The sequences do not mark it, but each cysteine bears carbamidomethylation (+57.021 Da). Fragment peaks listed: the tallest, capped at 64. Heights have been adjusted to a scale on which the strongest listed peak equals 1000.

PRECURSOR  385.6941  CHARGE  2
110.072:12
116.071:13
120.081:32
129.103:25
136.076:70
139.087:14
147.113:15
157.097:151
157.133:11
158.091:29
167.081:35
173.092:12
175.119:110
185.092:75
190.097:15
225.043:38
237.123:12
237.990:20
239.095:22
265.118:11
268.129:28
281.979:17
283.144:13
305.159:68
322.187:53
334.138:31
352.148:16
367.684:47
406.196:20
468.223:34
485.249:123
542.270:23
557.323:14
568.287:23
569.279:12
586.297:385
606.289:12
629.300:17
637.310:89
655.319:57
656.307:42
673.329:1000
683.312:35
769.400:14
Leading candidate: PSTYFR (prob. 0.99)
Chemical formula: C36H51N9O10
Monoisotopic mass: 769.3759 Da
Backbone bonds with an ion: 5 of 5
From protein: BTB/POZ domain-containing protein KCTD14 (KCTD14, Q9BQ13)
Observed mass: 769.374 Da
Order not fixed by the main ion series: none
Fragment ions:
| m/z | ion |
|---|---|
| 673.329 | y5+ |
| 586.297 | y4+ |
| 157.097 | a2+ |
| 485.249 | y3+ |
| 175.119 | y1+ |
| 185.092 | b2+ |
| 136.076 | imm(Y) |
| 305.159 | y2-NH3+ |
| 655.319 | y5-H2O+ |
| 322.187 | y2+ |
| 656.307 | y5-NH3+ |
| 167.081 | b2-H2O+ |
| 468.223 | y3-NH3+ |
| 120.081 | imm(F) |
| 334.138 | int(STY-H2O) |
| 158.091 | y1-NH3+ |
| 268.129 | b3-H2O+ |
| 568.287 | y4-H2O+ |
| 352.148 | int(STY) |
| 237.123 | int(TY-CO) |
| 265.118 | int(TY) |

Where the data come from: Biological source: Homo sapiens. Digestion enzyme: trypsin. How were the ions fragmented? By HCD.